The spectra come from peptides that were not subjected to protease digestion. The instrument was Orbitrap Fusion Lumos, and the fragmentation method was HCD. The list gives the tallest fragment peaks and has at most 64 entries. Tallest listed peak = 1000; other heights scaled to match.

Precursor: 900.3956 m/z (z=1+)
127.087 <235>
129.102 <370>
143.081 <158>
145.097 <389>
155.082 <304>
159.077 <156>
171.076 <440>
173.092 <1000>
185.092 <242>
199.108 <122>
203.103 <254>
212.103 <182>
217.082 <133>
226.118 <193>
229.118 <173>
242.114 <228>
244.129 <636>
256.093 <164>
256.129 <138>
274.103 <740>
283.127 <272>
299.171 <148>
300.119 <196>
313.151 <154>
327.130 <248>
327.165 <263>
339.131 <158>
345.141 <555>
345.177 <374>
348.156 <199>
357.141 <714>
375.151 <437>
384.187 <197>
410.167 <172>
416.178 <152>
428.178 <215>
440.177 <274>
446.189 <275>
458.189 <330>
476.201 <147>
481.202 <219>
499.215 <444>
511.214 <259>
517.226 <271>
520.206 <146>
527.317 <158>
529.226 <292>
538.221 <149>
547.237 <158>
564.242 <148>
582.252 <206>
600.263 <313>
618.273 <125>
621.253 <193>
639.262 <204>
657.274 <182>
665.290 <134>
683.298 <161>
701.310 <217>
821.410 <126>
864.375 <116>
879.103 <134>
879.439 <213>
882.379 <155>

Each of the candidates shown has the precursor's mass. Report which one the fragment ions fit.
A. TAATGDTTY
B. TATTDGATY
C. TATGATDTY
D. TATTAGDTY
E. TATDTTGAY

A, namely TAATGDTTY. Counting the matched b and y ions gives 7 for A, 4 for B, 3 for C, 3 for D and 1 for E.

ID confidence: very high, 99%
Ion assignments: y2 = 283.13; y6 = 657.27; b2 = 173.09; b3 = 244.13; b4 = 345.18; b6 = 517.23; b7 = 618.27; y6-H2O = 639.26; b4-H2O = 327.17; b5-H2O = 384.19; b6-H2O = 499.22; b7-H2O = 600.26; b8-H2O = 701.31; a2 = 145.10; parent-H2O = 882.38; internal-TGD-H2O = 256.09; internal-TGD = 274.10; internal-ATGD = 345.14; internal-TGDT = 375.15